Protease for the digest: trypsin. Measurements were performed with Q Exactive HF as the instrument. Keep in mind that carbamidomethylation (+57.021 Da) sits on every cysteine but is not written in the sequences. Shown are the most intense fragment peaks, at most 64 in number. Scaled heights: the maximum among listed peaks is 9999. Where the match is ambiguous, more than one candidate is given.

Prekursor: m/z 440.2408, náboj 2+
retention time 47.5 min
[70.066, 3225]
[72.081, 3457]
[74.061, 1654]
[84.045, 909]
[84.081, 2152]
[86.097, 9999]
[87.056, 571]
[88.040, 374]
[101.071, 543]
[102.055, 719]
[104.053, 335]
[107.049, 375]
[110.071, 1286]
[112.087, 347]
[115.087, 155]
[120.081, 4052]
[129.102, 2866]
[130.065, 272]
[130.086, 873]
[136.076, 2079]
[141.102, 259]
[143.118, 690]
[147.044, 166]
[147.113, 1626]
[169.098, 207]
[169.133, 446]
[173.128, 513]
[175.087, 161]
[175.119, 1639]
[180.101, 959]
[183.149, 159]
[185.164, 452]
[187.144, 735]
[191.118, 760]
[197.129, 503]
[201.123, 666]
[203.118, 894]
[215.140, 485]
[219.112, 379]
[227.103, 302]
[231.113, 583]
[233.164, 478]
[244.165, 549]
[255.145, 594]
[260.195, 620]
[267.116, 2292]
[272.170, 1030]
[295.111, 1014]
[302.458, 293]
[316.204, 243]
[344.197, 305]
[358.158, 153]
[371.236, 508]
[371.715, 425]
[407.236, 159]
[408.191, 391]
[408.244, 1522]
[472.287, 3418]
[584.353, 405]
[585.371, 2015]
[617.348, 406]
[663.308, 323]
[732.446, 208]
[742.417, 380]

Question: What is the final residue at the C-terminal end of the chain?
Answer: Residue: arginine (R).

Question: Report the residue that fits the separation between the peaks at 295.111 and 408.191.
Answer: A gap of 113.080 fits leucine or isoleucine (L/I), residue mass 113.084.

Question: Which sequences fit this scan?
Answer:
#1 M[+15.9949]FITVPR, high, 99%

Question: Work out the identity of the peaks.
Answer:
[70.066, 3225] [immonium P]
[72.081, 3457] [immonium V]
[74.061, 1654] [immonium T]
[84.045, 909] [n/a]
[84.081, 2152] [n/a]
[86.097, 9999] [immonium L/I]
[87.056, 571] [n/a]
[88.040, 374] [n/a]
[101.071, 543] [n/a]
[102.055, 719] [n/a]
[104.053, 335] [immonium M]
[107.049, 375] [n/a]
[110.071, 1286] [n/a]
[112.087, 347] [immonium R-NH3]
[115.087, 155] [n/a]
[120.081, 4052] [immonium F]
[129.102, 2866] [n/a]
[130.065, 272] [n/a]
[130.086, 873] [n/a]
[136.076, 2079] [n/a]
[141.102, 259] [n/a]
[143.118, 690] [n/a]
[147.044, 166] [n/a]
[147.113, 1626] [n/a]
[169.098, 207] [n/a]
[169.133, 446] [internal VP-CO]
[173.128, 513] [internal TV-CO]
[175.087, 161] [n/a]
[175.119, 1639] [y1]
[180.101, 959] [n/a]
[183.149, 159] [n/a]
[185.164, 452] [n/a]
[187.144, 735] [internal IT-CO]
[191.118, 760] [n/a]
[197.129, 503] [internal VP]
[201.123, 666] [internal TV]
[203.118, 894] [n/a]
[215.140, 485] [internal IT]
[219.112, 379] [n/a]
[227.103, 302] [n/a]
[231.113, 583] [b2-CH4SO]
[233.164, 478] [n/a]
[244.165, 549] [n/a]
[255.145, 594] [y2-NH3]
[260.195, 620] [n/a]
[267.116, 2292] [a2]
[272.170, 1030] [y2]
[295.111, 1014] [b2]
[302.458, 293] [n/a]
[316.204, 243] [n/a]
[344.197, 305] [b3-CH4SO]
[358.158, 153] [n/a]
[371.236, 508] [y3]
[371.715, 425] [n/a]
[407.236, 159] [n/a]
[408.191, 391] [b3]
[408.244, 1522] [parent-CH4SO^2]
[472.287, 3418] [y4]
[584.353, 405] [n/a]
[585.371, 2015] [y5]
[617.348, 406] [n/a]
[663.308, 323] [n/a]
[732.446, 208] [y6]
[742.417, 380] [n/a]

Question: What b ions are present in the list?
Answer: b2 and b3.

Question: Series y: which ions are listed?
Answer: y1, y2, y3, y4, y5 and y6.